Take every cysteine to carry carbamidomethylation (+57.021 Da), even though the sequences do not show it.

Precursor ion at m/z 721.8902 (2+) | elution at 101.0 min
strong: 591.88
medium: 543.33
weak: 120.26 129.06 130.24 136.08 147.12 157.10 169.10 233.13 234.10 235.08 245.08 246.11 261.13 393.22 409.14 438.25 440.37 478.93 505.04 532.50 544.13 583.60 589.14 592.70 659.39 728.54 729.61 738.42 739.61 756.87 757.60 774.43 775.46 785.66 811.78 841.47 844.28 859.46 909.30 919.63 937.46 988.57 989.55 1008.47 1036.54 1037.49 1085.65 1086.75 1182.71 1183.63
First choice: FLPPFGFIDYVK
Chance of being right: 0.99
Lower-ranked matches: -
Mods: none
Formula: C75H103N13O16
Calculated monoisotopic mass: 1441.7646 Da
Matched intensity: 71%
Cleavages seen: 7 of 11
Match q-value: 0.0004
From protein: UDP-N-acetylglucosamine 2-epimerase (TK0001_1609, A0A2N9ALI2)
Residues: 258-269
Protein's organism: Methylorubrum extorquens
Precursor neutral mass: 1441.766 Da
Peaks accounted for: y10^2 = 591.88 | y9^2 = 543.33 | a2 = 233.13 | y1 = 147.12 | y9 = 1085.65 | y8 = 988.57 | y7 = 841.47 | y3 = 409.14 | y10 = 1182.71 | y1-18 = 129.06 | b6 = 659.39 | y8 iso1 = 989.55 | y9 iso1 = 1086.75 | b2 = 261.13 | immonium Y = 136.08 | y10 iso1 = 1183.63

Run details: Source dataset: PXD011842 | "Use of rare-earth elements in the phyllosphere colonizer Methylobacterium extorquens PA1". Sample from Methylorubrum extorquens PA1. Recorded for this sample: strain: PA1; material: bacterial cells. Proteolysis was carried out with trypsin. Instrument and fragmentation method: Orbitrap Fusion, HCD. The fragment scans are low resolution (about ±0.5 m/z).